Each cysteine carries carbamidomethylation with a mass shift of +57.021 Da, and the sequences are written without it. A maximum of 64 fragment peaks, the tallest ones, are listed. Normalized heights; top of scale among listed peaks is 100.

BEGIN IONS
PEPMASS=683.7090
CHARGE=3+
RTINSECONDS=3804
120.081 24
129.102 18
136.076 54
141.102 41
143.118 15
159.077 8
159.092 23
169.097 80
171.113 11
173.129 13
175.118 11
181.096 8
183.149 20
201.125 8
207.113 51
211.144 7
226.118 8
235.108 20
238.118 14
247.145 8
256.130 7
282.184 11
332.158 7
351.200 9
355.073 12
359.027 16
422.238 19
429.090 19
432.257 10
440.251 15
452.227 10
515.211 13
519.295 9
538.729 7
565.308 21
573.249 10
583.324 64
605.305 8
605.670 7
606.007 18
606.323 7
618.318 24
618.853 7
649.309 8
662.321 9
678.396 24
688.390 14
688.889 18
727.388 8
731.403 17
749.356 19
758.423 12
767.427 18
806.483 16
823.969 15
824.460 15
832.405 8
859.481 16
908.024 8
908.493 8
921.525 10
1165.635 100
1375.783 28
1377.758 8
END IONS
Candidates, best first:
#1 AYPAIGTPIPFDKILYNR	near certain
Modifications: none
Theoretical neutral mass: 2048.1095 Da
Mass error: -2.1 ppm
Share of listed intensity explained: 67%
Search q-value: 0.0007
From protein: Collagen alpha-1(X) chain (COL10A1, Q03692)
Taxon: Homo sapiens
Neutral mass: 2048.105 Da
Residues whose order the peaks leave open: A1-Y2, G6-T7, P8-I9, P10-F11, Y16-N17
Peak identities:
1165.635  y9+
169.097  int PA
583.324  y9++
136.076  imm(Y)
207.113  a2+
141.102  int PA-CO
1375.783  y11+
120.081  imm(F)
678.396  y5+
565.308  y4+
183.149  int PI-CO
235.108  b2+
688.889  y11++ isotope
767.427  y13++
806.483  y6+
859.481  y15++
440.251  int PAIGT
823.969  y14++
143.118  int IG-CO
238.118  int GTP-H2O
688.390  y11++
758.423  y13-H2O++
171.113  int IG
175.118  y1+
282.184  int PAI
452.227  y3+
921.525  y7+
908.024  y16++
159.077  int GT
211.144  int PI
256.130  int GTP
332.158  b3+

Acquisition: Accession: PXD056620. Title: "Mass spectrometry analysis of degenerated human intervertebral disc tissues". Sample origin: Homo sapiens. Recorded for this sample: material: intervertebral disc; clinical group: degenerative disc disease. Proteolysis was carried out with trypsin. For these measurements the instrument was Q Exactive HF and fragmentation was done by HCD.